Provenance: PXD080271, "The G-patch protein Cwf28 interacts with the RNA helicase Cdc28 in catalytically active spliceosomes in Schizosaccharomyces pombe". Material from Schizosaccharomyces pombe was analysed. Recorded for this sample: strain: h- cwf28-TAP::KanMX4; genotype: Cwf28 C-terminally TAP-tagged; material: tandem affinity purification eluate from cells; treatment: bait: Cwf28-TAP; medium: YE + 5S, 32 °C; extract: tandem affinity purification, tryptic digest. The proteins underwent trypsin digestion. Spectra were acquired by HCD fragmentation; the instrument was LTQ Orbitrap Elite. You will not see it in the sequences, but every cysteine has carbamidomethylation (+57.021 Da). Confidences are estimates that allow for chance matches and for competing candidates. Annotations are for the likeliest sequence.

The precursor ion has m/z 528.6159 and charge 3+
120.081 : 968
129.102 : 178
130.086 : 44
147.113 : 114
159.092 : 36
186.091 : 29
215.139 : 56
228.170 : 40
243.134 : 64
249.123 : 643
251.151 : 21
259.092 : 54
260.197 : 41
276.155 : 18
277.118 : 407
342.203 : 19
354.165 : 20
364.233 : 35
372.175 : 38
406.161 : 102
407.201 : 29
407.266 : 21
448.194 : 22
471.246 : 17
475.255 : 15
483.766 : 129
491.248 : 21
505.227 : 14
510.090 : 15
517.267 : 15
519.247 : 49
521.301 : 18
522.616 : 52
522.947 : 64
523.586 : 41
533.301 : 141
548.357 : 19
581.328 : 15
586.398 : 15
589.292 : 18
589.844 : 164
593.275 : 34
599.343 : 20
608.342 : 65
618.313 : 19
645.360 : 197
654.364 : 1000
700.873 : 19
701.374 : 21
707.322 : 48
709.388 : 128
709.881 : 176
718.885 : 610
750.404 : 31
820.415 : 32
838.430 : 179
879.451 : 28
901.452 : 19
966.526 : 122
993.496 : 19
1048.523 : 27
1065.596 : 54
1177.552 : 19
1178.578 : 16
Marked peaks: 147.113: y1 +K, 260.197: y2 +I, 407.266: y3 +F, 608.342: y5 +SN, 709.388: y6 +T, 838.430: y7 +E, 966.526: y8 +K, 483.766: y8++, 1065.596: y9 +V, 533.301: y9++, 589.844: y10++ +I, 654.364: y11++ +E, 718.885: y12++ +E, 277.118: b2 +FE, 406.161: b3 +E, 519.247: b4 +I, 618.313: b5 +V, 589.292: b10++, 129.102: y1-H2O, 130.086: y1-NH3, 820.415: y7-H2O, 475.255: y8-NH3++, 581.328: y10-NH3++, 645.360: y11-H2O++, 709.881: y12-H2O++, 249.123: a2, 491.248: a4, 522.616: parent-H2O+++, 215.139: int(EI-CO), 228.170: int(VK), 243.134: int(EI), 259.092: int(EE), 342.203: int(EIV), 354.165: int(EEI-H2O), 372.175: int(EEI), 471.246: int(EEIV), 120.081: imm F, 522.947: parent-H2O+++ isotope
Top candidate: FEEIVKETSNFIK (high, 99%)
Elemental formula: C73H114N16O23; Monoisotopic mass: 1582.8243 Da; Precursor error: +1.0 ppm; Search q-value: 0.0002; Stretches of unproven order: S9-N10